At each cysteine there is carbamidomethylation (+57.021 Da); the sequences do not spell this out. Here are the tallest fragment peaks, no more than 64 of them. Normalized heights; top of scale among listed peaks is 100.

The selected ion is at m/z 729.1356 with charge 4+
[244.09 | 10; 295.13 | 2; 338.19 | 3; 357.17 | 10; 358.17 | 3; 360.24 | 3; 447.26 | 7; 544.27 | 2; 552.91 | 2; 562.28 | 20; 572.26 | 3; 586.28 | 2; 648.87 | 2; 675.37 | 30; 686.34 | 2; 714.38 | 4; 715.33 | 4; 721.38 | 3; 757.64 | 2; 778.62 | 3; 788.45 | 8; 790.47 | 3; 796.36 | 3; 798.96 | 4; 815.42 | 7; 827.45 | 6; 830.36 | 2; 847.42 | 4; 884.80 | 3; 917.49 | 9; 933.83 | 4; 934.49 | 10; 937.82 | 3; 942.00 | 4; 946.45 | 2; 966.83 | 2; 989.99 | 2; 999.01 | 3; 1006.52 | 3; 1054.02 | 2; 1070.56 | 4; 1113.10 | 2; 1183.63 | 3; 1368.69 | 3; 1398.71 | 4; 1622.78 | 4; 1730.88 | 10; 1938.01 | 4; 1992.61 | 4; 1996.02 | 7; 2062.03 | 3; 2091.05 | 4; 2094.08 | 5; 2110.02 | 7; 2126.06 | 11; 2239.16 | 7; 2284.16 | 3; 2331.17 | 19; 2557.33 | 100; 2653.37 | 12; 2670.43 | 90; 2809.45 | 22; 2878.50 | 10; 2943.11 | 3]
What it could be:
1. NEIILDRDTIIDKDNVEEIIDSNVK	99%
Modified residues: none; Chemical formula: C124H209N33O47; Theoretical neutral mass: 2912.4979 Da; Share of listed intensity explained: 71%; Bond coverage: 14 of 24; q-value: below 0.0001; From protein: DNA-directed RNA polymerase subunit beta (rpoB, A5FIJ3); Location: 266-290; Precursor neutral mass: 2912.513 Da; Residues the ladder does not order: D6-T9, D12-V16, S22-K25
Fragment assignments: 2557.33 [y22]; 2670.43 [y23]; 675.37 [y6]; 562.28 [y5]; 2331.17 [y20]; 2653.37 [y23-NH3]; 2126.06 [b18]; 357.17 [b3]; 244.09 [b2]; 934.49 [b16^2]; 1730.88 [y15]; 917.49 [y8]; 788.45 [y7]; 447.26 [y4]; 2239.16 [b19]; 815.42 [y21^3]; 1070.56 [b9]; 933.83 [y24^3]; 999.01 [b17^2]; 1183.63 [b10]; 338.19 [y6^2]; 358.17 [internal-KDN]; 544.27 [y5-H2O]; 648.87 [b11^2]; 989.99 [b17-H2O^2]

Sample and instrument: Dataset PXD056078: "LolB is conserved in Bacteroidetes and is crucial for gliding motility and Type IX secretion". The sample under study is from Flavobacterium johnsoniae. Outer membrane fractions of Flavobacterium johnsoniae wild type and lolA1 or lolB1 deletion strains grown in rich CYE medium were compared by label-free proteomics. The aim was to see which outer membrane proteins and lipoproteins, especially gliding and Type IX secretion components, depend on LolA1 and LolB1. Digestion of the proteins employed trypsin. Instrument for these spectra: timsTOF Pro.